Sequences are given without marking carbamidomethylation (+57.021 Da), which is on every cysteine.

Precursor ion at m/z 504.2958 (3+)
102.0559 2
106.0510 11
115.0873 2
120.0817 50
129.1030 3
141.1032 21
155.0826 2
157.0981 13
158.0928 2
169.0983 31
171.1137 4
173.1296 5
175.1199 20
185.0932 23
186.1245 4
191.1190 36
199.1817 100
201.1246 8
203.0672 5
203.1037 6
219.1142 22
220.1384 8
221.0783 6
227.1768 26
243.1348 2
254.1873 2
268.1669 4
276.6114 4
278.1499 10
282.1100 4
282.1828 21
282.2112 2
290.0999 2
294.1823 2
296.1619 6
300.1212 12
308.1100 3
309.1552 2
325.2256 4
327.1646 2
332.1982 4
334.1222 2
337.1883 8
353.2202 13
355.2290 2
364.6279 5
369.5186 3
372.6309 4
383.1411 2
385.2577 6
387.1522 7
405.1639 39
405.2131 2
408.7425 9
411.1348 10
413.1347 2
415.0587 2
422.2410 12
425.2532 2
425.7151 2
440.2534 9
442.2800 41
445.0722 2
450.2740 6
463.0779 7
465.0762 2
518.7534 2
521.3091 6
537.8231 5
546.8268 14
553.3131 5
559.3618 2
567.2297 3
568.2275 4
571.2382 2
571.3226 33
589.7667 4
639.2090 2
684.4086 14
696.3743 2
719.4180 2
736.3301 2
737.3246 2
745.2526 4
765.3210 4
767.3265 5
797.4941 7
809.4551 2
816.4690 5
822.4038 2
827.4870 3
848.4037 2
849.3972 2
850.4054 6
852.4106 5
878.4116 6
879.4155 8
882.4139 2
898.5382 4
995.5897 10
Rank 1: AFLSPPTLLEGPLR
Conf.: 0.99
PTMs: none
Molecular formula: C71H115N17O19
Calculated monoisotopic mass: 1509.8555 Da
Precursor mass error: +6.6 ppm
Backbone bonds with an ion: 11 of 13
Protein: Melanoma inhibitory activity protein 2 (MIA2, Q96PC5)
Protein positions: 1141-1154
Measured neutral mass: 1509.866 Da
Fragment assignments:
- 102.0559: immonium E
- 120.0817: immonium F
- 158.0928: y1-17
- 175.1199: y1
- 191.1190: a2
- 219.1142: b2
- 268.1669: int(GPL)
- 278.1499: int(PPT-18)
- 296.1619: int(PPT)
- 332.1982: b3
- 385.2577: y3
- 425.2532: y4-17
- 442.2800: y4
- 537.8231: y10-18(2+)
- 546.8268: y10(2+)
- 553.3131: y5-18
- 571.3226: y5
- 684.4086: y6
- 696.3743: b7-18
- 797.4941: y7
- 809.4551: b8-18
- 898.5382: y8
- 995.5897: y9

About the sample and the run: The specimen is from Homo sapiens. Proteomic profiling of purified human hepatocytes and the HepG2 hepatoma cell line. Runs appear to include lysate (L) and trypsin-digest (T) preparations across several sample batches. Recorded for this sample: method: Q Exactive, LC-MS/MS. Proteins were proteolysed with trypsin. The experiment used HCD for fragmentation.